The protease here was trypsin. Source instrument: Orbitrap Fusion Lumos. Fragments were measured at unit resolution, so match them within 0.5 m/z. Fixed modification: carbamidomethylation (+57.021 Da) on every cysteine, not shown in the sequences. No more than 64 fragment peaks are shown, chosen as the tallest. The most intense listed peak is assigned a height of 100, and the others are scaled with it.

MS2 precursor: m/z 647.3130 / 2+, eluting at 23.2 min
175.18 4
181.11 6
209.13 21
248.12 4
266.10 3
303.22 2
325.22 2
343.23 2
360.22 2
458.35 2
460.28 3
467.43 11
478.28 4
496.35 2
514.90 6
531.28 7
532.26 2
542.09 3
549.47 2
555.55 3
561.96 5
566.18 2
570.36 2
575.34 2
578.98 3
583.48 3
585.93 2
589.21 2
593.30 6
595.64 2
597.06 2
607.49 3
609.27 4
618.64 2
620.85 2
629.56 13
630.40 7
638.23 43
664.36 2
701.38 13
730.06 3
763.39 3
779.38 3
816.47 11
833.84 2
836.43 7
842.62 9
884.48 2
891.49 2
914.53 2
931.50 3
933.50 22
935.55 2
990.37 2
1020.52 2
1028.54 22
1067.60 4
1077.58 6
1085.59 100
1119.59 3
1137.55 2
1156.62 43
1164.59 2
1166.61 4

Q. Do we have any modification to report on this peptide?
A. No, nothing to report.

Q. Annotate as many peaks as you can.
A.
m/z 175.18: y1
m/z 531.28: y5
m/z 701.38: y7
m/z 816.47: y8
m/z 931.50: y9
m/z 1028.54: y10
m/z 514.90: y10++
m/z 1085.59: y11
m/z 1156.62: y12
m/z 578.98: y12++
m/z 209.13: b2
m/z 266.10: b3
m/z 478.28: b5
m/z 593.30: b6
m/z 664.36: b7
m/z 763.39: b8
m/z 891.49: b10
m/z 990.37: b11
m/z 1119.59: b12
m/z 914.53: y9-NH3
m/z 1067.60: y11-H2O
m/z 248.12: b3-H2O
m/z 575.34: b6-H2O
m/z 181.11: a2
m/z 638.23: precursor-H2O++
m/z 532.26: y5 isotope

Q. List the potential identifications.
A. HAGPDDAVAGVER
Posterior probability: 0.99

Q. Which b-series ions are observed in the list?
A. b2, b3, b5, b6, b7, b8, b10, b11 and b12.

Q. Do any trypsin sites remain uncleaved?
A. Zero missed sites.

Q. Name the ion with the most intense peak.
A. For m/z 1085.59, the assignment is y11: the last 11 residues (GPDDAVAGVER), charge 1+.

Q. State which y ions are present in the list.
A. y1, y5, y7, y8, y9, y10, y11 and y12.